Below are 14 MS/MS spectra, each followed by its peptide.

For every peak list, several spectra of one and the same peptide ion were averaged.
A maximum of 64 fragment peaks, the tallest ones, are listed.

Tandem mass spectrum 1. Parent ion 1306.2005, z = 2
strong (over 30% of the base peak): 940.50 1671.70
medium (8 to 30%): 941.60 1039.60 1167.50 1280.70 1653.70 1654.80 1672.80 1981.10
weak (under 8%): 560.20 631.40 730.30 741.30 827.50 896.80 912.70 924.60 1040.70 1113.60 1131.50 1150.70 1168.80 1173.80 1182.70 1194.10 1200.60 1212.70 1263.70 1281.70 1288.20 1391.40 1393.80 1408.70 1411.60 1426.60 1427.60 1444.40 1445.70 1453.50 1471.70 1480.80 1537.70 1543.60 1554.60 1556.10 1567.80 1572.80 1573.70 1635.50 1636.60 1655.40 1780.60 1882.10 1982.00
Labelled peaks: 560.20 = y(5); 631.40 = y(6); 730.30 = y(7); 940.50 = y(9); 1039.60 = y(10); 1167.50 = y(11); 1280.70 = y(12); 1393.80 = y(13); 1480.80 = y(14); 1567.80 = y(15); 1131.50 = b(10); 1572.80 = b(14); 1671.70 = b(15); 1882.10 = b(17); 1981.10 = b(18); 1150.70 = y(11)-NH3; 1426.60 = b(13)-H2O; 1554.60 = b(14)-H2O; 1653.70 = b(15)-H2O; 941.60 = y(9) M+1; 1040.70 = y(10) M+1; 1281.70 = y(12) M+1; 1573.70 = b(14) M+1; 1672.80 = b(15) M+1; 1982.00 = b(18) M+1
Rank 1: TSIQEQDELSSLLQVPLVAGTINR
Chance of being right: 0.90
Modified residues: none
Elemental formula: C112H191N31O40
Calculated monoisotopic mass: 2610.3865 Da
Protein's organism: Schizosaccharomyces pombe
Order not shown by the fragments: T1-L9, P16-L17, G20-R24

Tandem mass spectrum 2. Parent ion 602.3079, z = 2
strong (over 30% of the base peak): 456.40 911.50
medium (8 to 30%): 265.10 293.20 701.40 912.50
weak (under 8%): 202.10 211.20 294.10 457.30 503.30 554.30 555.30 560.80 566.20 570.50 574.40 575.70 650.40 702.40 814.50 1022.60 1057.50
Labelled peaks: 457.30 = y(3); 554.30 = y(4); 701.40 = y(5); 814.50 = y(6); 911.50 = y(7); 456.40 = y(7)²⁺; 293.20 = b(2); 503.30 = b(4); 650.40 = b(5); 1057.50 = b(8); 1022.60 = y(8)-H2O; 265.10 = a(2); 555.30 = y(4) M+1; 702.40 = y(5) M+1; 912.50 = y(7) M+1
Rank 1: YEPLFPYFK
Chance of being right: 0.99
Modified residues: none
Elemental formula: C63H82N10O14
Calculated monoisotopic mass: 1202.6012 Da
Protein's organism: Schizosaccharomyces pombe
Order not shown by the fragments: Y1-E2, Y7-F8

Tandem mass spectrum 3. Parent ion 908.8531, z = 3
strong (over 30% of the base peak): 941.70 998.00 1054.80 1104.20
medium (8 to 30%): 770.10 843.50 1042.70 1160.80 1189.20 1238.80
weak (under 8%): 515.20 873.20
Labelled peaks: 941.70 = y(18)²⁺; 998.00 = y(19)²⁺; 1054.80 = y(20)²⁺; 1104.20 = y(21)²⁺; 1160.80 = y(22)²⁺; 1189.20 = y(23)²⁺; 1238.80 = y(24)²⁺; 1042.70 = b(21)-H2O²⁺; 843.50 = b(8) or y(16)²⁺
Rank 1: TFVGLVILPVVGNAAEHVTAIVVSYR
Chance of being right: 0.90
Modified residues: none
Elemental formula: C127H206N32O34
Calculated monoisotopic mass: 2723.5374 Da
Protein's organism: Schizosaccharomyces pombe
Order not shown by the fragments: T1-F2, P9-R26

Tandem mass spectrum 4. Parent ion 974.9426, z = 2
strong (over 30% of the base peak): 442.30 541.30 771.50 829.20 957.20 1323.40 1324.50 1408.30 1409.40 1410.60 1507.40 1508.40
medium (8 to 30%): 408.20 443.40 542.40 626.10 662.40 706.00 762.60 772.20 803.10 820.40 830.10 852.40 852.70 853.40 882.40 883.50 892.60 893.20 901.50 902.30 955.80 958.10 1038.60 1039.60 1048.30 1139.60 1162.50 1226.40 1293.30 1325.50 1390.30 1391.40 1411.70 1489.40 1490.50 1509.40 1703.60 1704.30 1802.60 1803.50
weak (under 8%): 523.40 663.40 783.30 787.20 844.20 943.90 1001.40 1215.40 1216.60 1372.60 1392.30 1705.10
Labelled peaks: 442.30 = y(4); 541.30 = y(5); 787.20 = y(7); 901.50 = y(8); 1038.60 = y(9); 1139.60 = y(10); 1226.40 = y(11); 1323.40 = y(12); 662.40 = y(12)²⁺; 1410.60 = y(13); 706.00 = y(13)²⁺; 771.50 = y(14)²⁺; 829.20 = y(15)²⁺; 408.20 = b(3); 626.10 = b(5); 1048.30 = b(9); 1162.50 = b(10); 1293.30 = b(11); 1408.30 = b(12); 1507.40 = b(13); 1703.60 = b(15); 852.40 = b(15)²⁺; 1802.60 = b(16); 523.40 = y(5)-H2O; 1390.30 = b(12)-H2O; 1391.40 = b(12)-NH3; 1489.40 = b(13)-H2O; 1490.50 = b(13)-NH3; 893.20 = b(8)-H2O or y(16)²⁺; 443.40 = y(4) M+1; 542.40 = y(5) M+1; 1039.60 = y(9) M+1; 1324.50 = y(12) M+1; 1392.30 = b(12)-NH3 M+1; 1409.40 = b(12) M+1; 1411.70 = y(13) M+1; 1508.40 = b(13) M+1; 1803.50 = b(16) M+1
Rank 1: YEDMSPSTHNMDVPVVK
Chance of being right: 0.99
Modified residues: none
Elemental formula: C83H129N21O29S2
Calculated monoisotopic mass: 1947.8706 Da
Order not shown by the fragments: Y1-E2, P14-V15

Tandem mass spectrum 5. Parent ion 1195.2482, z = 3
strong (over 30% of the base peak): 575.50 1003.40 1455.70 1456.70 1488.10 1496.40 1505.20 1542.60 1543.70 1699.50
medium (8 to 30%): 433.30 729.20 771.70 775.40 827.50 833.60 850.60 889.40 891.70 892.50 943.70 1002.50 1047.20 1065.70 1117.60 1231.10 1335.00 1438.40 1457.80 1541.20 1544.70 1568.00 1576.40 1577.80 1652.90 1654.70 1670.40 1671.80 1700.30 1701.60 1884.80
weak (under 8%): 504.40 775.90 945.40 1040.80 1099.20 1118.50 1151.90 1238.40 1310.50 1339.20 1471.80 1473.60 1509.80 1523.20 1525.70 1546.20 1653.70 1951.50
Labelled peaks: 433.30 = y(5); 504.40 = y(6); 575.50 = y(7); 775.40 = y(9); 889.40 = y(10); 1002.50 = y(11); 1117.60 = y(12); 1542.60 = y(16); 1884.80 = y(19); 1699.50 = b(16); 850.60 = b(16)²⁺; 1505.20 = b(28)²⁺; 1541.20 = b(29)²⁺; 1576.40 = b(30)²⁺; 1339.20 = b(25)-H2O²⁺; 1496.40 = b(28)-H2O²⁺; 1671.80 = a(16); 1455.70 = y(15) or b(27)²⁺; 1652.90 = b(33)-H2O²⁺ or y(17)-H2O; 1118.50 = y(12) M+1; 1700.30 = b(16) M+1
Rank 1: YGGSYEHVFETTTAGVTIQSPQLDINTVAAGGGSR
Chance of being right: 0.90
Modified residues: none
Elemental formula: C155H239N43O55
Calculated monoisotopic mass: 3582.7227 Da
Protein's organism: Schizosaccharomyces pombe
Order not shown by the fragments: Y1-V16, T17-Q19, S20-L23, T27-V28, G31-R35

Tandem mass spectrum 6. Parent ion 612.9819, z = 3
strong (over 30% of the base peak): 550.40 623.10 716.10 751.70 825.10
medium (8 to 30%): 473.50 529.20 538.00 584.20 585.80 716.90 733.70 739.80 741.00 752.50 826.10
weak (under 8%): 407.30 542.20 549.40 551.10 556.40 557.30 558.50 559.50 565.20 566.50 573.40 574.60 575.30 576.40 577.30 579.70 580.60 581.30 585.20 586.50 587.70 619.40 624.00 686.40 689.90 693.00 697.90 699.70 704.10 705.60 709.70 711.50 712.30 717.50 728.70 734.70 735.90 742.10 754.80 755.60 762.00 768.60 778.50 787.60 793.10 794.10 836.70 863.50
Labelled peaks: 619.40 = y(5); 538.00 = y(9)²⁺; 623.10 = y(11)²⁺; 716.10 = y(12)²⁺; 751.70 = y(13)²⁺; 825.10 = y(14)²⁺; 550.40 = y(14)³⁺; 584.20 = y(15)³⁺; 407.30 = b(4); 473.50 = y(8)²⁺ or b(9)-H2O²⁺; 585.80 = y(10)-NH3²⁺ or y(10)-H2O²⁺
Rank 1: STM[Oxidation]AWGLEARVPFLDK
Chance of being right: 0.90
Modified residues: oxidation on M3
Elemental formula: C83H129N21O24S
Calculated monoisotopic mass: 1835.9240 Da
Protein's organism: Schizosaccharomyces pombe
Order not shown by the fragments: G6-L7, E8-V11, P12-K16

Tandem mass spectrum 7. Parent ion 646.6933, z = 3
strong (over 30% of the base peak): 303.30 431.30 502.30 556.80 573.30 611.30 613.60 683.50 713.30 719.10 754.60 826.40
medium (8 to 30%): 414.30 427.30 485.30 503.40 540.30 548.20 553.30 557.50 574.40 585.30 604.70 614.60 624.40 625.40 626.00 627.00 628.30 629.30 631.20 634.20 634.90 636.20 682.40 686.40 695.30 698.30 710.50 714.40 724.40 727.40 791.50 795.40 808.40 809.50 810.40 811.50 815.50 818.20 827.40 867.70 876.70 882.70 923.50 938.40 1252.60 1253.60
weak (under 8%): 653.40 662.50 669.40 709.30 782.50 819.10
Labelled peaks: 303.30 = y(2); 431.30 = y(3); 502.30 = y(4); 573.30 = y(5); 686.40 = y(6); 815.50 = y(7); 556.80 = y(10)²⁺; 613.60 = y(11)²⁺; 727.40 = y(13)²⁺; 791.50 = y(14)²⁺; 876.70 = y(16)²⁺; 485.30 = b(5); 713.30 = b(7); 826.40 = b(8); 923.50 = b(9); 1252.60 = b(12); 627.00 = b(12)²⁺; 683.50 = b(13)²⁺; 719.10 = b(14)²⁺; 754.60 = b(15)²⁺; 882.70 = b(17)²⁺; 669.40 = y(6)-NH3; 782.50 = y(14)-H2O²⁺; 695.30 = b(7)-H2O; 808.40 = b(8)-H2O; 553.30 = b(11)-H2O²⁺; 503.40 = y(4) M+1; 574.40 = y(5) M+1; 714.40 = b(7) M+1; 809.50 = b(8)-H2O M+1; 827.40 = b(8) M+1; 1253.60 = b(12) M+1
Rank 1: VSAVQDILPSLELAAQQR
Chance of being right: 0.99
Modified residues: none
Elemental formula: C84H144N24O28
Calculated monoisotopic mass: 1937.0582 Da
Protein's organism: Schizosaccharomyces pombe
Order not shown by the fragments: V1-S2, A3-V4, D6-I7, S10-L11

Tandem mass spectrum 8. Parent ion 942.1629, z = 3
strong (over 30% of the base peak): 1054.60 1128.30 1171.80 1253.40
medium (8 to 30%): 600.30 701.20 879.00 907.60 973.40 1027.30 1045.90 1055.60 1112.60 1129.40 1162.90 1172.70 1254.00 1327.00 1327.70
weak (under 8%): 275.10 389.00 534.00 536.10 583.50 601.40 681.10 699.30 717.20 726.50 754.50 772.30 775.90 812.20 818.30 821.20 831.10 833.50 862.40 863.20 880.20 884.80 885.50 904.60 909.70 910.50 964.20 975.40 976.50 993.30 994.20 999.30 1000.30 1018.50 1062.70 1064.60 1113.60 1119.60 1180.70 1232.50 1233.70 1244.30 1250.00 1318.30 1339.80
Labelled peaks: 600.30 = y(5); 701.20 = y(6); 772.30 = y(7); 999.30 = y(10); 1112.60 = y(11); 726.50 = y(14)²⁺; 818.30 = y(16)²⁺; 973.40 = y(19)²⁺; 1054.60 = y(20)²⁺; 1128.30 = y(21)²⁺; 1171.80 = y(22)²⁺; 1253.40 = y(23)²⁺; 1327.00 = y(24)²⁺; 717.20 = b(6); 993.30 = b(8); 1027.30 = b(19)²⁺; 1062.70 = b(20)²⁺; 1339.80 = b(25)²⁺; 907.60 = y(18)-H2O²⁺; 699.30 = b(6)-H2O; 975.40 = b(8)-H2O; 1045.90 = y(20)-H2O²⁺ or y(20)-NH3²⁺; 1162.90 = y(22)-H2O²⁺ or y(22)-NH3²⁺; 601.40 = y(5) M+1; 994.20 = b(8) M+1; 1000.30 = y(10) M+1; 1113.60 = y(11) M+1
Rank 1: TAFYSFYLPVALAMHLAGVATPENLK
Chance of being right: 0.99
Modified residues: none
Elemental formula: C134H202N30O35S
Calculated monoisotopic mass: 2823.4670 Da
Protein's organism: Schizosaccharomyces pombe
Order not shown by the fragments: T1-A2, P9-V10, A11-L12, A13-H15, A17-V19, P22-L25

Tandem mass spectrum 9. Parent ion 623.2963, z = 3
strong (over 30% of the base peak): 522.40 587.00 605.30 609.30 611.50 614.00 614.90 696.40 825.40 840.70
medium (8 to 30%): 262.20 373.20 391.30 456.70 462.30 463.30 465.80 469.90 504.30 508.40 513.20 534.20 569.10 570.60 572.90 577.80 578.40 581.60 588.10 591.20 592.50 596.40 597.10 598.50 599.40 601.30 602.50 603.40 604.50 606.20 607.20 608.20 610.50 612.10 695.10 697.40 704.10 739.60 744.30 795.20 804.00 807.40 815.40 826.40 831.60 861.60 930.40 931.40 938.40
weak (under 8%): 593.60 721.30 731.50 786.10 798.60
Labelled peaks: 262.20 = y(2); 391.30 = y(3); 462.30 = y(4); 609.30 = y(5); 696.40 = y(6); 825.40 = y(7); 938.40 = y(8); 469.90 = y(8)²⁺; 840.70 = y(15)²⁺; 534.20 = b(5); 815.40 = b(8); 930.40 = b(9); 465.80 = b(9)²⁺; 522.40 = b(10)²⁺; 587.00 = b(11)²⁺; 704.10 = b(13)²⁺; 739.60 = b(14)²⁺; 804.00 = b(15)²⁺; 861.60 = b(16)²⁺; 807.40 = y(7)-H2O; 463.30 = y(4) M+1; 697.40 = y(6) M+1; 826.40 = y(7) M+1; 931.40 = b(9) M+1
Rank 1: STGC[Carbamidomethyl]KPIADIESFAEDK
Chance of being right: 0.99
Modified residues: carbamidomethylation on C4
Elemental formula: C79H126N20O30S
Calculated monoisotopic mass: 1866.8669 Da
Protein's organism: Schizosaccharomyces pombe
Order not shown by the fragments: S1-T2, G3-K5, P6-A8

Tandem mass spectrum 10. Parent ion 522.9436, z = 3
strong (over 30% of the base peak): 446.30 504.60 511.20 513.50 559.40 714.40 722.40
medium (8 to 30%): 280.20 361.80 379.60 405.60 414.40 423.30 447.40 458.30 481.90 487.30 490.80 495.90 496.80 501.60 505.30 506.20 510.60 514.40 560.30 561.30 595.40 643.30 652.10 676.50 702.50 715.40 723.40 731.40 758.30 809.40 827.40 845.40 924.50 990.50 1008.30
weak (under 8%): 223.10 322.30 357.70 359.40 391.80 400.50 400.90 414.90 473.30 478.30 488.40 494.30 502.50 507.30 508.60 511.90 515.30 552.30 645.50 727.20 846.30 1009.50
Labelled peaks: 446.30 = y(4); 559.40 = y(5); 280.20 = y(5)²⁺; 722.40 = y(6); 361.80 = y(6)²⁺; 809.40 = y(7); 924.50 = y(8); 652.10 = y(11)²⁺; 702.50 = y(12)²⁺; 643.30 = b(5); 322.30 = b(5)²⁺; 758.30 = b(6); 379.60 = b(6)²⁺; 845.40 = b(7); 423.30 = b(7)²⁺; 1008.30 = b(8); 504.60 = b(8)²⁺; 827.40 = b(7)-H2O; 414.40 = b(7)-H2O²⁺; 495.90 = b(8)-H2O²⁺; 552.30 = b(9)-H2O²⁺; 447.40 = y(4) M+1; 560.30 = y(5) M+1; 723.40 = y(6) M+1; 846.30 = b(7) M+1
Rank 1: YTHLQDSYISVIK
Chance of being right: 0.99
Modified residues: none
Elemental formula: C72H111N17O22
Calculated monoisotopic mass: 1565.8090 Da
Protein's organism: Schizosaccharomyces pombe
Order not shown by the fragments: H3-Q5, S10-K13

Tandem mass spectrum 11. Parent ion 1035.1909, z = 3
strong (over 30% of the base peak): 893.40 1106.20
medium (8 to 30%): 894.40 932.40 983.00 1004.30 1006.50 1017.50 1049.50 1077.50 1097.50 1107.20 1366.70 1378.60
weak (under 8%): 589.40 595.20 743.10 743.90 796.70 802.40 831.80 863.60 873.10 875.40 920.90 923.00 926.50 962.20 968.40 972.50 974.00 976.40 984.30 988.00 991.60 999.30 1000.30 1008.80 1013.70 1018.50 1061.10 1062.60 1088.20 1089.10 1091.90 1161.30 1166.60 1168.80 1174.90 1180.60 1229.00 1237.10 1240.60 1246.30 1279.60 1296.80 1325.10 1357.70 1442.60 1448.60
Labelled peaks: 893.40 = y(7); 1006.50 = y(8); 1077.50 = y(9); 1240.60 = y(10); 863.60 = y(15)²⁺; 1180.60 = b(12); 1279.60 = b(13); 1378.60 = b(14); 932.40 = b(19)²⁺; 1049.50 = b(21)²⁺; 1106.20 = b(22)²⁺; 875.40 = y(7)-H2O; 991.60 = b(10)-NH3
Rank 1: VVGILLGQNNGDVVNVANSYAIPFEEDEK
Chance of being right: 0.90
Modified residues: none
Elemental formula: C137H215N35O47
Calculated monoisotopic mass: 3102.5510 Da
Protein's organism: Schizosaccharomyces pombe
Order not shown by the fragments: V1-D12, N15-S19, P23-K29

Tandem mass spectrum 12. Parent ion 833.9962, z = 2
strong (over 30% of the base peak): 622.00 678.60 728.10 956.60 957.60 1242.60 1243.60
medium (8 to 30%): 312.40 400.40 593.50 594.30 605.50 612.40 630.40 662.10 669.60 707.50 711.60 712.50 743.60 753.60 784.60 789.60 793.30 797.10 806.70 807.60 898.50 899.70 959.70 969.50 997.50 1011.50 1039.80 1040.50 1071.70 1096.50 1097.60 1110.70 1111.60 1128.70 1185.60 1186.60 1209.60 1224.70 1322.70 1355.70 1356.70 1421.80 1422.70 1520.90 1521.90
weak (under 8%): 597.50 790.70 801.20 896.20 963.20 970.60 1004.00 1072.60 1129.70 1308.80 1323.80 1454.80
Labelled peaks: 630.40 = y(5); 743.60 = y(6); 899.70 = y(8); 956.60 = y(9); 1071.70 = y(10); 1128.70 = y(11); 1185.60 = y(12); 593.50 = y(12)²⁺; 1242.60 = y(13); 622.00 = y(13)²⁺; 1355.70 = y(14); 678.60 = y(14)²⁺; 1454.80 = y(15); 728.10 = y(15)²⁺; 784.60 = y(16)²⁺; 312.40 = b(3); 597.50 = b(13)²⁺; 1322.70 = b(14); 662.10 = b(14)²⁺; 1421.80 = b(15); 1520.90 = b(16); 612.40 = y(5)-H2O; 1110.70 = y(11)-H2O; 1224.70 = y(13)-H2O; 711.60 = b(8) or b(15)²⁺; 957.60 = y(9) M+1; 1072.60 = y(10) M+1; 1111.60 = y(11)-H2O M+1; 1129.70 = y(11) M+1; 1186.60 = y(12) M+1; 1243.60 = y(13) M+1; 1323.80 = b(14) M+1; 1356.70 = y(14) M+1; 1422.70 = b(15) M+1; 1521.90 = b(16) M+1
Rank 1: VLVIGGGDGGVLREVVK
Chance of being right: 0.99
Modified residues: none
Elemental formula: C74H131N21O22
Calculated monoisotopic mass: 1665.9778 Da
Protein's organism: Schizosaccharomyces pombe
Order not shown by the fragments: G10-V11

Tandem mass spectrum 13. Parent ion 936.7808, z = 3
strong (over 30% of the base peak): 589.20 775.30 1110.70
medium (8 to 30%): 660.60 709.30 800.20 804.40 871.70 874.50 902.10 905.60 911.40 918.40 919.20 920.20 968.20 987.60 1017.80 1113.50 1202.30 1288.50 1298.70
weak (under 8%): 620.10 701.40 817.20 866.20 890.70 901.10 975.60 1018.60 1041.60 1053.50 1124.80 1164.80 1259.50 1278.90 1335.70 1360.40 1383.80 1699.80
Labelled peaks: 589.20 = y(5); 775.30 = y(7); 874.50 = y(8); 987.60 = y(9); 701.40 = b(8); 800.20 = b(9); 1259.50 = b(14); 1360.40 = b(15); 911.40 = b(19)²⁺; 968.20 = b(20)²⁺; 1017.80 = b(21)²⁺; 1110.70 = b(23)²⁺; 1288.50 = b(26)²⁺; 1041.60 = y(10)-NH3; 1053.50 = b(12)-H2O
Rank 1: TGLVDASGVASLMGTTEC[Carbamidomethyl]AIVDAPEESK
Chance of being right: 0.90
Modified residues: carbamidomethylation on C18
Elemental formula: C116H194N30O46S2
Calculated monoisotopic mass: 2807.3205 Da
Protein's organism: Schizosaccharomyces pombe
Order not shown by the fragments: T1-G8, A10-G14, T16-A19, D22-A23, P24-E26, S27-K28

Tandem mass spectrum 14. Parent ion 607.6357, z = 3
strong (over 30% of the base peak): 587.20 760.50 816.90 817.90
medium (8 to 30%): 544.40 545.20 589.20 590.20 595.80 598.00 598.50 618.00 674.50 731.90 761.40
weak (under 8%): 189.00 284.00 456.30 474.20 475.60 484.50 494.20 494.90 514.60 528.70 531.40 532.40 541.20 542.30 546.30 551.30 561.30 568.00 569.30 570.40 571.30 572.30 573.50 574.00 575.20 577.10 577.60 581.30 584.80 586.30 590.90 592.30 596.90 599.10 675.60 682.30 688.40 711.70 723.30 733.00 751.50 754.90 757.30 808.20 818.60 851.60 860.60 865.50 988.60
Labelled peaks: 541.20 = y(5); 688.40 = y(6); 988.60 = y(9); 494.90 = y(9)²⁺; 544.40 = y(10)²⁺; 618.00 = y(11)²⁺; 674.50 = y(12)²⁺; 731.90 = y(13)²⁺; 760.50 = y(14)²⁺; 816.90 = y(15)²⁺; 545.20 = y(15)³⁺; 860.60 = y(16)²⁺; 189.00 = b(2); 587.20 = b(6); 569.30 = b(6)-H2O
Rank 1: TSLGDIFVNDAFGTAHR
Chance of being right: 0.99
Modified residues: none
Elemental formula: C80H121N23O26
Calculated monoisotopic mass: 1819.8853 Da
Protein's organism: Schizosaccharomyces pombe
Order not shown by the fragments: N9-A11, G13-R17

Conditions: The sample originates from Schizosaccharomyces pombe. How were the ions fragmented? By CID. The fragment scans are low resolution (about ±0.5 m/z).